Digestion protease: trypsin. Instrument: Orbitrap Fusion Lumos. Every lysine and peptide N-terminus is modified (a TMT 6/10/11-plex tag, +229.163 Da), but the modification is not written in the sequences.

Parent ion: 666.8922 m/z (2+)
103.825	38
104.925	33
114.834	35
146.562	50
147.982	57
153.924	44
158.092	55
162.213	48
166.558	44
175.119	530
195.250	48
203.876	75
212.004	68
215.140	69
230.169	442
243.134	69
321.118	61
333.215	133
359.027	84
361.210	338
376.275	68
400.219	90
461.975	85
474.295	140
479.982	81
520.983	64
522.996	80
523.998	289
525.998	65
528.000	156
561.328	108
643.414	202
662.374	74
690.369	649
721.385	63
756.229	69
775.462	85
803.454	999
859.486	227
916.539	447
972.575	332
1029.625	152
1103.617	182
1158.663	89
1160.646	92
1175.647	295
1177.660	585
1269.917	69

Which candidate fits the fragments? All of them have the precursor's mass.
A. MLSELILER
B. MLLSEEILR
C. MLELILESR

Best fit: A
Count the b and y ions that match: 12 for A, 7 for B and 6 for C.

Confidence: high, 99%
Peak labels: 158.092: y1-NH3; 175.119: y1; 215.140: int. EL-CO; 230.169: whole tag; 243.134: int. EL; 333.215: a1; 361.210: b1; 400.219: y3-NH3; 474.295: b2; 561.328: b3; 643.414: y5; 662.374: a4; 690.369: b4; 775.462: a5; 803.454: b5; 859.486: y7; 916.539: b6; 972.575: y8; 1029.625: b7; 1158.663: b8